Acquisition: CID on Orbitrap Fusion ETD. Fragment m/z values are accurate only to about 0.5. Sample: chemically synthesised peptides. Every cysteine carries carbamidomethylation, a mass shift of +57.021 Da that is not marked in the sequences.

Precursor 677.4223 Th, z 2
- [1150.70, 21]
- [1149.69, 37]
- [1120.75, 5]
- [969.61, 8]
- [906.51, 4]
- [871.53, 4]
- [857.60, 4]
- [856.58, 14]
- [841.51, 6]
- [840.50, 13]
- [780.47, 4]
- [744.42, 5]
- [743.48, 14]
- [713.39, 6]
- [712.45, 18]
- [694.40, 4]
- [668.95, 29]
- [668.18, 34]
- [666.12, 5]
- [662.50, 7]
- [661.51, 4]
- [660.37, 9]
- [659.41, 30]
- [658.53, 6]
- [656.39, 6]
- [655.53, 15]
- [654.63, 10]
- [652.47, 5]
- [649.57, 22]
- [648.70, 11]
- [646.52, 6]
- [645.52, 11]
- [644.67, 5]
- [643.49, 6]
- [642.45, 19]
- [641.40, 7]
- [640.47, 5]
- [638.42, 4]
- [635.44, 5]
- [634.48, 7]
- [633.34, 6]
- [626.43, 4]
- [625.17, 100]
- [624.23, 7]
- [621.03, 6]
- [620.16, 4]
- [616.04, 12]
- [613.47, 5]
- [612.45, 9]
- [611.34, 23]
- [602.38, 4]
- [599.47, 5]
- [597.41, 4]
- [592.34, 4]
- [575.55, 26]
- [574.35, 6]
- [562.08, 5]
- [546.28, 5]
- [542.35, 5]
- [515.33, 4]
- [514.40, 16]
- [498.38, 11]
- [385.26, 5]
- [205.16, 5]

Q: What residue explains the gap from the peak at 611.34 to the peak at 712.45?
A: The peaks are 101.11 apart, matching threonine (T) with residue mass 101.05.

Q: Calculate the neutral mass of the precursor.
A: The value is 1352.830 Da, the product of (m/z − 1.00728) and 2.

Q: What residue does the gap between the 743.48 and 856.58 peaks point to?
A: With a residue mass of 113.08, leucine or isoleucine (L/I) matches the gap of 113.10.

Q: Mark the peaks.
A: y2 at 205.16, y5 at 514.40, y6 at 642.45, y7 at 743.48, y8 at 856.58, y9 at 969.61, b4 at 385.26, b5 at 498.38, b6 at 611.34, b7 at 712.45, b8 at 840.50, b11 at 1149.69, b11^2 at 575.55, b12^2 at 625.17, b7-18 at 694.40, precursor-18^2 at 668.18, y5 13C at 515.33, b6 13C at 612.45, y6 13C at 643.49, b7 13C at 713.39, y7 13C at 744.42, b8 13C at 841.51, y8 13C at 857.60, b11 13C at 1150.70

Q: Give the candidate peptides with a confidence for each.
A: GDIVILTKPLVVS
Probability: 99%

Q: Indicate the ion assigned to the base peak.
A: m/z 625.17, ion b12^2, the first 12 residues (GDIVILTKPLVV), charge 2+.